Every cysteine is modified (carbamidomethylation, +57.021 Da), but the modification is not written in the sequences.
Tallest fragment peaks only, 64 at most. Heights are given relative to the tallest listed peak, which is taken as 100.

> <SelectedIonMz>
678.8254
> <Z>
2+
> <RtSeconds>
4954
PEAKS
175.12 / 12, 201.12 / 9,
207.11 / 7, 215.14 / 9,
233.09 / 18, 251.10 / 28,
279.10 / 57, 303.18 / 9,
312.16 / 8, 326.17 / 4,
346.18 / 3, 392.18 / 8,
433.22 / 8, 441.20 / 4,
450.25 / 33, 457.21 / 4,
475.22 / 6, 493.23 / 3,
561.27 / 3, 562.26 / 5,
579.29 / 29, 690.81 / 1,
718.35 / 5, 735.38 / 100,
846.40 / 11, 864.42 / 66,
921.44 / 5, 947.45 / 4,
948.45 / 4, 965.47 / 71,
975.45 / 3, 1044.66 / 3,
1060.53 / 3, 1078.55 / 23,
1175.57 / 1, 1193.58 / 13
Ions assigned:
- 175.12: y(1) +R
- 303.18: y(3) +GA
- 450.25: y(4) +F
- 579.29: y(5) +E
- 735.38: y(7) +GV
- 864.42: y(8) +E
- 965.47: y(9) +T
- 1078.55: y(10) +L
- 1193.58: y(11) +D
- 279.10: b(2) +YD
- 392.18: b(3) +L
- 493.23: b(4) +T
- 433.22: y(4)-NH3
- 562.26: y(5)-NH3
- 718.35: y(7)-NH3
- 846.40: y(8)-H2O
- 947.45: y(9)-H2O
- 948.45: y(9)-NH3
- 1060.53: y(10)-H2O
- 1175.57: y(11)-H2O
- 475.22: b(4)-H2O
- 251.10: a(2)
- 215.14: internal LT
Shortlist: {"YDLTEGVEFGAR": "99%"}
Monoisotopic mass: 1355.6357 Da | Mass error: +0.4 ppm | Share of listed intensity explained: 88% | Cleavages seen: 9 of 11 | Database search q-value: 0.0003 | From protein: C4b-binding protein alpha chain-like isoform X1 (LOC106612146, A0ABM3FA09) | Position in protein: 102-113 | Precursor neutral mass: 1355.636 Da | Stretches of unproven order: G6-V7, G10-A11

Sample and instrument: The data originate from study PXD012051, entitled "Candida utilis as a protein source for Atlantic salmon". Source organism: Salmo salar. The digesting enzyme was trypsin. Tandem mass spectra were obtained on Q Exactive.